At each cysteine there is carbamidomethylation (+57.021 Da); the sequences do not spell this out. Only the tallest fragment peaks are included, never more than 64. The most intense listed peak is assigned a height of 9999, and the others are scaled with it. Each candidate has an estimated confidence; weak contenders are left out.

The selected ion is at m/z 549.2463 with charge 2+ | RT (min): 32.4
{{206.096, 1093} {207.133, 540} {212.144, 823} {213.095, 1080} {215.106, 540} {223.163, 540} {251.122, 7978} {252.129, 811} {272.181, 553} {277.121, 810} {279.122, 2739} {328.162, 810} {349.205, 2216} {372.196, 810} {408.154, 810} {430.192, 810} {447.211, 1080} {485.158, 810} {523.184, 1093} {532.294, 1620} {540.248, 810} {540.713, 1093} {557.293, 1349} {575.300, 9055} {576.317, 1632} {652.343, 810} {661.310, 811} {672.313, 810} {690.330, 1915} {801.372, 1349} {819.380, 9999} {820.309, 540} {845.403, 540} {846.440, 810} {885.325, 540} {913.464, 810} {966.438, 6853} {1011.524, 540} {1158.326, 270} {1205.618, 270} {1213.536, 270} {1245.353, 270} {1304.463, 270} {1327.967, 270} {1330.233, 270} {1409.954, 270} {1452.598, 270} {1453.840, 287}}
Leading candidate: MFEDPETTK
Confidence: 0.99
PTMs: none | Molecular formula: C47H72N10O18S | Theoretical neutral mass: 1096.4747 Da | Mass error: +3.1 ppm | Matched intensity: 63% | Order not shown by the fragments: P5-E6, T7-K9
What each peak is:
819.380,y7
575.300,y5
251.122,a2
966.438,y8
349.205,y3
690.330,y6
557.293,y5-H2O
801.372,y7-H2O
523.184,b4
408.154,b3
540.248,prec-H2O++
672.313,y6-H2O

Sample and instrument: Taxon: Oncorhynchus mykiss. Recorded for this sample: material: posterior intestinal mucosa; treatment: Yersinia ruckeri biotype 2 (A7959-11) bath exposure; time: 3 days post exposure; extract: FASP tryptic digest. Proteins were cut into peptides with trypsin. Instrument: TripleTOF 5600.